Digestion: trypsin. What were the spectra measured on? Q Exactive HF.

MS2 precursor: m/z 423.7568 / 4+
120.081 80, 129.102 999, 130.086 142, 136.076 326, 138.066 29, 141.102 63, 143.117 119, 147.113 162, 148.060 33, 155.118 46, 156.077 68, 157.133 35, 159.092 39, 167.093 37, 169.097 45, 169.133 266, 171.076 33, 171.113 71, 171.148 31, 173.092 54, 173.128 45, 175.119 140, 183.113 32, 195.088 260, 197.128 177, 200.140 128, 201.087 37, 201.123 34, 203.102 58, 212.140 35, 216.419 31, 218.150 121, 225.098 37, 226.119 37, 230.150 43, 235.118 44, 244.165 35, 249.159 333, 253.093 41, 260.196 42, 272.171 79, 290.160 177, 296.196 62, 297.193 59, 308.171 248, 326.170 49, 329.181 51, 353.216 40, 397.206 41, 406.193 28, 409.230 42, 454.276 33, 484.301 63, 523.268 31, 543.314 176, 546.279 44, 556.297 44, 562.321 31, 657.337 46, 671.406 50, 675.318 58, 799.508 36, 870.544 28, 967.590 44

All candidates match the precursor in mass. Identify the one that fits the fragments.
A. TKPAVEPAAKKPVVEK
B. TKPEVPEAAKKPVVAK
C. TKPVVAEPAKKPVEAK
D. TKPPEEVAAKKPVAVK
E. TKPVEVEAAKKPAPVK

C: TKPVVAEPAKKPVEAK. Matches (b and y ions) = 3 for A, 3 for B, 9 for C, 2 for D and 2 for E.

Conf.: confident
Explained peaks:
  129.102 y(1)-H2O
  130.086 y(1)-NH3
  147.113 y(1)
  200.140 y(2)-H2O
  201.123 y(2)-NH3
  212.140 b(2)-H2O
  218.150 y(2)
  230.150 b(2)
  329.181 y(3)-H2O
  484.301 y(9)++
  543.314 y(5)
  671.406 y(6)
  799.508 y(7)
  870.544 y(8)
  967.590 y(9)